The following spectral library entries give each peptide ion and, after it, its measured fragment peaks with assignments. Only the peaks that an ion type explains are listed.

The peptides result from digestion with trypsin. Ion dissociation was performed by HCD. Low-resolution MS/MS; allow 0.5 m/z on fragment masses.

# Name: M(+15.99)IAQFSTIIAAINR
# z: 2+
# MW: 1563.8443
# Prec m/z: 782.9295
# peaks
175.14=514 = y1
233.15=999 = a2
261.19=817 = b2
332.26=621 = b3
460.23=221 = b4
544.25=462 = y5
579.43=251 = a5
657.54=437 = y6
767.50=186 = a7
958.84=439 = y9
1105.85=461 = y10
1106.77=200 = y10+i
1234.05=301 = y11
1304.95=547 = y12
Confidence: secure, 99%

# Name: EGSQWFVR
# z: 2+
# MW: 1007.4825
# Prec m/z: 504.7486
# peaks
120.16=189 = immonium F
169.13=220 = b2-18
175.21=805 = y1
187.18=199 = b2
274.21=460 = b3 or y2
384.22=282 = b4-18
421.40=947 = y3
607.42=999 = y4
608.42=177 = y4+i
717.42=172 = b6-18
735.45=145 = y5
822.63=250 = y6
Confidence: secure, 99%